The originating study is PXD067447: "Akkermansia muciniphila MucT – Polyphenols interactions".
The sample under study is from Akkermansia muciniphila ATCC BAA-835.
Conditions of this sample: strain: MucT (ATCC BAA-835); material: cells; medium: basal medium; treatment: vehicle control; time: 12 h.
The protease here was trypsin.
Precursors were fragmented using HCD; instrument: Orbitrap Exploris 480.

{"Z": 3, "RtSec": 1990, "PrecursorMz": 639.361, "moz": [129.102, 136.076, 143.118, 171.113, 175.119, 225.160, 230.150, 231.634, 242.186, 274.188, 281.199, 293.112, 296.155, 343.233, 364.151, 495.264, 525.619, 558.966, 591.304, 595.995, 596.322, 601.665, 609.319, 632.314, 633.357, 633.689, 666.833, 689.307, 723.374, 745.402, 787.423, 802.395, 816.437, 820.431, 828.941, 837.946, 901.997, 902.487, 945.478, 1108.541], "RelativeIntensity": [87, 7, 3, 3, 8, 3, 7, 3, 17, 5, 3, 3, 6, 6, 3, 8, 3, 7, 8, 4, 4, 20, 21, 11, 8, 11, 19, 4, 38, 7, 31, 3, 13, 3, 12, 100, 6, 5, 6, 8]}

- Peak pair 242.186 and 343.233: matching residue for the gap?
  With a residue mass of 101.048, threonine (T) matches the gap of 101.047.

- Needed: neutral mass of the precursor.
  The calculation (m/z − 1.00728) × 3 returns 1915.061 Da.

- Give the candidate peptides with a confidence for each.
  #1 LKTKLDVEGILDEMRR, 0.99

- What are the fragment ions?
  175.119 = y1, 231.634 = y3²⁺, 591.304 = y4, 296.155 = y4²⁺, 495.264 = y8²⁺, 609.319 = y10²⁺, 666.833 = y11²⁺, 723.374 = y12²⁺, 787.423 = y13²⁺, 837.946 = y14²⁺, 558.966 = y14³⁺, 901.997 = y15²⁺, 601.665 = y15³⁺, 242.186 = b2, 343.233 = b3, 689.307 = y5-NH3, 802.395 = y6-NH3, 828.941 = y14-H2O²⁺, 225.160 = b2-NH3, 633.357 = parent-H2O³⁺, 633.689 = parent-NH3³⁺, 143.118 = internal-GI-CO, 171.113 = internal-GI, 230.150 = internal-KT